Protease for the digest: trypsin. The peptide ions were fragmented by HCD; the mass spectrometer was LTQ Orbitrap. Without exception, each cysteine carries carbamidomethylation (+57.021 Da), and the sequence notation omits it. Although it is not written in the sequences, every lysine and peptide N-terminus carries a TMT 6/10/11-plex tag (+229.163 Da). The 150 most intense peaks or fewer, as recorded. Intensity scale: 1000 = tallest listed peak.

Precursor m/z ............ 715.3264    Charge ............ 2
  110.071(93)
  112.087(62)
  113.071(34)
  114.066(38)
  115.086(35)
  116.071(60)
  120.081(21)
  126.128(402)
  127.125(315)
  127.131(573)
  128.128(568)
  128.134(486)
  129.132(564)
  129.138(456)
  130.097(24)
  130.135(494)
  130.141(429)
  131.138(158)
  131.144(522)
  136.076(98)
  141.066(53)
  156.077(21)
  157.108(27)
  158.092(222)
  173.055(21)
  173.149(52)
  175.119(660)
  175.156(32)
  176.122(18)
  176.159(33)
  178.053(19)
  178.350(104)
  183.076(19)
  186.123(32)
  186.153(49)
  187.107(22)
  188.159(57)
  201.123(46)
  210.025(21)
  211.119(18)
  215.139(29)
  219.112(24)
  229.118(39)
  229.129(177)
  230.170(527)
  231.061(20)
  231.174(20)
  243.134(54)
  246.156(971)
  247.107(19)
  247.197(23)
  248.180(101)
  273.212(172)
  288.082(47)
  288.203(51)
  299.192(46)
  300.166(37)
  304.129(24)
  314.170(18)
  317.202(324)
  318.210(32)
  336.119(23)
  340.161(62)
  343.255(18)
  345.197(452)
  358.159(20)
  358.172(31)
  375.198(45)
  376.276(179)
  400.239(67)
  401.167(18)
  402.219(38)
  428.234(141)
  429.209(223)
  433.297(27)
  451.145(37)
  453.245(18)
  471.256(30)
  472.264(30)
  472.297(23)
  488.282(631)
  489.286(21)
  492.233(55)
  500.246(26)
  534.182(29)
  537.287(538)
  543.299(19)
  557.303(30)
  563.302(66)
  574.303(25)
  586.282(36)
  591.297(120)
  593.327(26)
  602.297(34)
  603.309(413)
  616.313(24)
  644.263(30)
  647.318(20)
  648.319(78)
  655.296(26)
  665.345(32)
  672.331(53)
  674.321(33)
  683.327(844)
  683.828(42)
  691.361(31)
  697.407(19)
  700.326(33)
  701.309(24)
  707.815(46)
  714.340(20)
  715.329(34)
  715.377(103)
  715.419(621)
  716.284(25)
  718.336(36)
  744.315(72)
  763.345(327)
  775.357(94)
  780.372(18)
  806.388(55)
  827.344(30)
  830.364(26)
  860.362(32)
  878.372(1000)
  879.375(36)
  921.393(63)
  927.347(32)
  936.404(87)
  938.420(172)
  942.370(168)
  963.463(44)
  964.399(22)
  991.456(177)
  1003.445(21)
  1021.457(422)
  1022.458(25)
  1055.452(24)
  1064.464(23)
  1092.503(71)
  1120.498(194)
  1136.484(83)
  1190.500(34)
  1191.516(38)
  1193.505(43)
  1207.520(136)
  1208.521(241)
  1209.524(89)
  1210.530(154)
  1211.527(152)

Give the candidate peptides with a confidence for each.
DM[+15.9949]YGDDLEAR
How sure: 99%
Next best: none found

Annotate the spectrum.
- b6-CH4SO, 878.372
- y2, 246.156
- precursor-CH4SO++, 683.327
- y1, 175.119
- y4, 488.282
- tag reporter, 127.131
- tag reporter, 128.128
- tag reporter, 129.132
- tag ion, 230.170
- tag reporter, 131.144
- tag reporter, 130.135
- tag reporter, 128.134
- tag reporter, 129.138
- b1, 345.197
- tag reporter, 130.141
- y9-CH4SO, 1021.457
- y5, 603.309
- tag reporter, 126.128
- b5-CH4SO, 763.345
- a1, 317.202
- tag reporter, 127.125
- y1-NH3, 158.092
- b8-CH4SO, 1120.498
- y2-NH3, 229.129
- b7-CH4SO, 991.456
- y8, 938.420
- b6, 942.370
- tag reporter, 131.138
- b2-CH4SO, 428.234
- b3-CH4SO, 591.297
- imm(Y), 136.076
- y7, 775.357
- b4-CH4SO, 648.319
- y8-NH3, 921.393
- imm(R-NH3), 112.087
- b2, 492.233
- int(GDD), 288.082
- y3, 375.198
- precursor-CH4SO++ isotope, 683.828
- int(YGDD), 451.145
- y5-NH3, 586.282
- y6, 718.336
- b6-CH4SO isotope, 879.375
- precursor++, 715.329
- y6-H2O, 700.326
- y3-NH3, 358.172
- b5, 827.344
- y4-NH3, 471.256
- y1-H2O, 157.108
- b3, 655.296
- y9-CH4SO isotope, 1022.458
- b7, 1055.452
- y6-NH3, 701.309
- int(YGD), 336.119
- y4 isotope, 489.286
- tag ion isotope, 231.174
- int(DLE), 358.159
- int(LEA), 314.170
- int(GDDL), 401.167
- y1 isotope, 176.122